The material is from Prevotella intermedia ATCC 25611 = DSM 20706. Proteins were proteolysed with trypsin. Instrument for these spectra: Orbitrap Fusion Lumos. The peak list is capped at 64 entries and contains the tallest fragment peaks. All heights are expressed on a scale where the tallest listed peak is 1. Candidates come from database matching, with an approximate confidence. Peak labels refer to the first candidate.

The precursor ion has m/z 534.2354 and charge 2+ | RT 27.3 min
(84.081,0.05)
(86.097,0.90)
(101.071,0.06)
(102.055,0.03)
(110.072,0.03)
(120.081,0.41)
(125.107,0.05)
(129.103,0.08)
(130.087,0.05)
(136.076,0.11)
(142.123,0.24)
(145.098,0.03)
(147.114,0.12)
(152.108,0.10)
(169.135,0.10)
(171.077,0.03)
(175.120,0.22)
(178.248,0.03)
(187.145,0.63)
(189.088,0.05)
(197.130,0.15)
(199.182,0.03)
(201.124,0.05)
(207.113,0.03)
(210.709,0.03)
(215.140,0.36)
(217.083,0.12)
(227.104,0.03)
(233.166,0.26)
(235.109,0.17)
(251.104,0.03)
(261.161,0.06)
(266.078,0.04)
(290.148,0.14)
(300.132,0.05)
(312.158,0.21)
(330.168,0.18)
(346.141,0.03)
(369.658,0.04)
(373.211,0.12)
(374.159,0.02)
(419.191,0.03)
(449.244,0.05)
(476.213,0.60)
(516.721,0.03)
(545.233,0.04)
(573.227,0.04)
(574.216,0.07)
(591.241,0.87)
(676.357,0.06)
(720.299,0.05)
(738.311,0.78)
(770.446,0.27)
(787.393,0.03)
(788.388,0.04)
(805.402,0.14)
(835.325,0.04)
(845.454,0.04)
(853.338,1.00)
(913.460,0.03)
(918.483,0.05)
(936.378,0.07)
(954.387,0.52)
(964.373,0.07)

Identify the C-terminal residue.
Arginine, symbol R.

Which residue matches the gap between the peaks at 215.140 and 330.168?
The observed gap, 115.028, agrees with the residue mass of aspartate (D), 115.027.

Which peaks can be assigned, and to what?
[(853.338, "y7"), (86.097, "imm L/I"), (591.241, "y5"), (738.311, "y6"), (187.145, "a2"), (476.213, "y4"), (954.387, "y8"), (120.081, "imm F"), (215.140, "b2"), (175.120, "y1"), (312.158, "b3-H2O"), (330.168, "b3"), (197.130, "b2-H2O"), (290.148, "y2"), (217.083, "TD internal"), (574.216, "y5-NH3"), (936.378, "y8-H2O"), (189.088, "TD-CO internal"), (720.299, "y6-H2O"), (573.227, "y5-H2O"), (369.658, "y6²⁺"), (835.325, "y7-H2O"), (419.191, "y3"), (102.055, "imm E")]

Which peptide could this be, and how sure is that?
1) LTDFN(deam)GEDR	very strong, 99%

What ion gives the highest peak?
Peak at m/z 853.338, assigned y7: the last 7 residues (DFNGEDR), charge 1+.

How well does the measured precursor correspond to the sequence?
m/z calculated: 534.2356. Resulting error: -0.4 ppm.